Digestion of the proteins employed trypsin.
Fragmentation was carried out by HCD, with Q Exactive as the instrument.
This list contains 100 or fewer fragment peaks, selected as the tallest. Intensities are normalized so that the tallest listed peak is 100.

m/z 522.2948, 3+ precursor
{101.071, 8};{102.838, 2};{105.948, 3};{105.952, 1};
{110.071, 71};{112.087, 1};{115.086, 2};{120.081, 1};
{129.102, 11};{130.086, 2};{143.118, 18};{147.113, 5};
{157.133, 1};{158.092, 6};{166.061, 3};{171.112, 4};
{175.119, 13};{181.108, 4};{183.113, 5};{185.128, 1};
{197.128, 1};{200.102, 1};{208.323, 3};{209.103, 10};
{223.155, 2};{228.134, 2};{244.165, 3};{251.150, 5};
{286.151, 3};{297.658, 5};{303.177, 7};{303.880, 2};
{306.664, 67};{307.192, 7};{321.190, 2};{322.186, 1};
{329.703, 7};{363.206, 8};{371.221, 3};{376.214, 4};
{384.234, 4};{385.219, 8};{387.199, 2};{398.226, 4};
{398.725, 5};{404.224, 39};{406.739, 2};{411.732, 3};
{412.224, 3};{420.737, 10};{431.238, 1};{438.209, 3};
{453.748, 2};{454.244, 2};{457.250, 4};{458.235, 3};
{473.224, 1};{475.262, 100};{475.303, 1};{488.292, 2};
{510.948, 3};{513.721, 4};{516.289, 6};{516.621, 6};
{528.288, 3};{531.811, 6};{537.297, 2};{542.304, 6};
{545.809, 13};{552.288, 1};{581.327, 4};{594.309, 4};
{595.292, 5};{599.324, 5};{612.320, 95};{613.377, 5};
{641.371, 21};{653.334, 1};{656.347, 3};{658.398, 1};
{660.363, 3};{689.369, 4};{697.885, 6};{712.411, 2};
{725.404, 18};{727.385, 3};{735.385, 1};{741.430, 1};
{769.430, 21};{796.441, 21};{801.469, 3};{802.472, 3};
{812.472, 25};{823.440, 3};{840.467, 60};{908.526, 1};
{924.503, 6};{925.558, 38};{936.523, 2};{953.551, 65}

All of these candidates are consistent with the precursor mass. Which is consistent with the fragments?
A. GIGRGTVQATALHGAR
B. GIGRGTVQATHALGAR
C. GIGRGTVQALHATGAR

It's C: GIGRGTVQALHATGAR.

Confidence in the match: very high
Identified fragments: 101.071 immonium Q, 110.071 immonium H, 112.087 immonium R-NH3, 143.118 a2, 157.133 internal-AL-CO, 158.092 y1-NH3, 171.112 b2, 175.119 y1, 181.108 internal-HA-CO, 185.128 internal-AL, 200.102 internal-QA, 209.103 internal-HA, 223.155 internal-LH-CO, 228.134 b3, 251.150 internal-LH, 286.151 y3-NH3, 297.658 y6-H2O^2, 303.177 y3, 306.664 y6^2, 321.190 b7^2, 322.186 internal-ALH, 363.206 y7^2, 376.214 b8-H2O^2, 384.234 b4, 385.219 b8^2, 387.199 y4-NH3, 398.725 y8^2, 404.224 y4, 411.732 b9-H2O^2, 412.224 b9-NH3^2, 420.737 b9^2, 453.748 y9-H2O^2, 454.244 y9-NH3^2, 457.250 y5-H2O, 458.235 y5-NH3, 475.262 y5, 516.289 parent-H2O^3, 516.621 parent-NH3^3, 537.297 b11-NH3^2, 542.304 b6, 545.809 b11^2, 581.327 b12^2, 594.309 y6-H2O, 595.292 y6-NH3, 612.320 y6, 613.377 a7, 641.371 b7, 660.363 b14^2, 689.369 y14-NH3^2, 697.885 y14^2, 725.404 y7, 769.430 b8, 796.441 y8, 812.472 a9, 823.440 b9-NH3, 840.467 b9, 924.503 y9, 925.558 a10, 936.523 b10-NH3, 953.551 b10